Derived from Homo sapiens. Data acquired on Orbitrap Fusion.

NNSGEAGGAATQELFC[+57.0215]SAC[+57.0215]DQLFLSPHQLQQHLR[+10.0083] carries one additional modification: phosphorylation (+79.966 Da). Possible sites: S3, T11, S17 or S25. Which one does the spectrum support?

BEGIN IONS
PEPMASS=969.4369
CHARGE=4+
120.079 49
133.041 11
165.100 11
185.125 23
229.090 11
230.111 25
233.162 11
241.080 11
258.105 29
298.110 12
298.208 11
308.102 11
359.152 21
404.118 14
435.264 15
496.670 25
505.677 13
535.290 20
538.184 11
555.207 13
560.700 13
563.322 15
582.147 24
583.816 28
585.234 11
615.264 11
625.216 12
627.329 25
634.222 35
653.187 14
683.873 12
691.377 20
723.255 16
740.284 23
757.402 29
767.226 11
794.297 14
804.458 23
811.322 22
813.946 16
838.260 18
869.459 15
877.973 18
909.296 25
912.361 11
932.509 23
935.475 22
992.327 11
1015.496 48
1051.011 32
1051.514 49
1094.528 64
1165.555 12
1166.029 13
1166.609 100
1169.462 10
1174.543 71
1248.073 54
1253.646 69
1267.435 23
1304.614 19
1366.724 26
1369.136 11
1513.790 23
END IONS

The site of modification is S3; the peptide is NNS[+79.9663]GEAGGAATQELFC[+57.0215]SAC[+57.0215]DQLFLSPHQLQQHLR[+10.0083]. It is S3, and not T11, that fits b5 at 582.147, b9 at 838.260 and b10 at 909.296. For y18²⁺ at 1094.528, y19²⁺ at 1174.543 and y20²⁺ at 1248.073, S3 gives a match and placement on S17 gives none. The modification must be on S3, not on S25, to fit y18²⁺ at 1094.528, y19²⁺ at 1174.543 and y10 at 1253.646.

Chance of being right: 99%
Peak assignments:
immonium F	120.079
immonium C(cam)	133.041
y1	185.125
b2	229.090
internal TQ	230.111
internal QE	258.105
b3-H3PO4	298.110
y2	298.208
internal FC[+57.0215]	308.102
internal TQE	359.152
internal C[+57.0215]DQ	404.118
y3	435.264
y8²⁺	535.290
b6-H3PO4	555.207
y4	563.322
b5	582.147
y9²⁺	583.816
y10²⁺	627.329
b6	653.187
y11²⁺	683.873
y5	691.377
b9-H3PO4	740.284
y12²⁺	757.402
b8	767.226
y6	804.458
b10-H3PO4	811.322
y13²⁺	813.946
b9	838.260
y14-NH3²⁺	869.459
y14²⁺	877.973
b10	909.296
b11-H3PO4	912.361
y7	932.509
y15²⁺	935.475
b11-H2O	992.327
y16²⁺	1015.496
y17²⁺	1051.011
y17²⁺ M+1	1051.514
y18²⁺	1094.528
y19-H2O²⁺	1165.555
y19-NH3²⁺	1166.029
y9	1166.609
b13-H3PO4	1169.462
y19²⁺	1174.543
y20²⁺	1248.073
y10	1253.646
b13	1267.435
y21²⁺	1304.614
y11	1366.724
y22²⁺	1369.136
y12	1513.790